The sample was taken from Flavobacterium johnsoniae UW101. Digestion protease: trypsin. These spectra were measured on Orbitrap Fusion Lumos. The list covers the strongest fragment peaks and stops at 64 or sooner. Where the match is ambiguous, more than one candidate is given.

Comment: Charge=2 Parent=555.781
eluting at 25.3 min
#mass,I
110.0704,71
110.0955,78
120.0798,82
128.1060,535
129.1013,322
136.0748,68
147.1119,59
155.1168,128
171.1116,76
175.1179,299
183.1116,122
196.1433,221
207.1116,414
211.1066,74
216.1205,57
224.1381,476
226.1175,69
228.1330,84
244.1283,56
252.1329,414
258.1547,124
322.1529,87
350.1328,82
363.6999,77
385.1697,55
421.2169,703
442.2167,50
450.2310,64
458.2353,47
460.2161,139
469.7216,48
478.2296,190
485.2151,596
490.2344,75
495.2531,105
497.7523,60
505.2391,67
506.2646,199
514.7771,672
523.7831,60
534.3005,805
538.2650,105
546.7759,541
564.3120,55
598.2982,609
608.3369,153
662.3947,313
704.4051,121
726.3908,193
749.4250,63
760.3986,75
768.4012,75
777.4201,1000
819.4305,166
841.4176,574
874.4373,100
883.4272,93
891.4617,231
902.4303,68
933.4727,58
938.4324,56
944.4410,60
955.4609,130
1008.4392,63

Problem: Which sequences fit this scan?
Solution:
1) [+42.0106]-LNDKIYM[+15.9949]R [good]

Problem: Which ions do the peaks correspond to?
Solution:
- 128.11: a1
- 136.07: Y immonium
- 175.12: y1
- 244.13: DK internal
- 252.13: b2-18
- 258.15: y2-64
- 322.15: y2
- 363.70: y5(2+)
- 385.17: b3
- 421.22: y6(2+)
- 460.22: b7-17(2+)
- 469.72: y7-17(2+)
- 478.23: y7(2+)
- 485.22: y3
- 495.25: b4-18
- 523.78: precursor-64(2+)
- 534.30: y4-64
- 546.78: precursor-18(2+)
- 598.30: y4
- 608.34: b5-18
- 662.39: y5-64
- 726.39: y5
- 777.42: y6-64
- 841.42: y6
- 891.46: y7-64
- 938.43: y7-17
- 955.46: y7

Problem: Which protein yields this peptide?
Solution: Large ribosomal subunit protein uL13 (rplM, A5FJH1), residues 74 to 81.